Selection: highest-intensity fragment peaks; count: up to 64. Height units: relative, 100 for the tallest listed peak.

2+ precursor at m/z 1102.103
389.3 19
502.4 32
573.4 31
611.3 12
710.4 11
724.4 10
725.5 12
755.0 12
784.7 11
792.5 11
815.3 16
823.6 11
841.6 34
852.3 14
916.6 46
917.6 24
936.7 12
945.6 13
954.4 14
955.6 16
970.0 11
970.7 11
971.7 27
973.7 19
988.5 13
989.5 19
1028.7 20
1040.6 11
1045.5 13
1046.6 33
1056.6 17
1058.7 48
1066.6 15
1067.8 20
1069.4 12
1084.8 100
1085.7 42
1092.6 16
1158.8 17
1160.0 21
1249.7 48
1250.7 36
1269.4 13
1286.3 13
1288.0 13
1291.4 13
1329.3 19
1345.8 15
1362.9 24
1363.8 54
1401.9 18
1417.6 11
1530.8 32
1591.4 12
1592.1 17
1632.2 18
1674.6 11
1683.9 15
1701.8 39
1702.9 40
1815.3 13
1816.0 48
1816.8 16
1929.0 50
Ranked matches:
1. VISALEEVIFGENQTALLTR | fairly high, 90%
Backbone bonds with an ion: 8 of 19
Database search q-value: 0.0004
Measured neutral mass: 2202.191 Da
Fragment ions:
389.3 → y3
502.4 → y4
573.4 → y5
724.4 → b7-H2O
823.6 → b8-H2O
841.6 → b8
916.6 → y8
917.6 → y8+i
936.7 → b9-H2O
1028.7 → y9-NH3
1045.5 → y9
1158.8 → b11
1249.7 → y11
1250.7 → y11+i
1345.8 → y12-NH3
1362.9 → y12
1401.9 → b13
1683.9 → b16-H2O
1701.8 → b16
1702.9 → b16+i
1816.0 → y16-NH3
1816.8 → y16-NH3+i

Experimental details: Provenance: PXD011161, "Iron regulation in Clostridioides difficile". This one is from Clostridioides difficile 050-P50-2011. Recorded for this sample: material: cells (cytoplasmic proteome); genotype: wild type; treatment: high iron; dose: 15 µM iron; time: exponential growth phase; medium: Clostridium difficile minimal medium (CDMM). Proteins were digested with trypsin. Instrument: LTQ Orbitrap Elite, CID. Fragment tolerance: 0.5 m/z.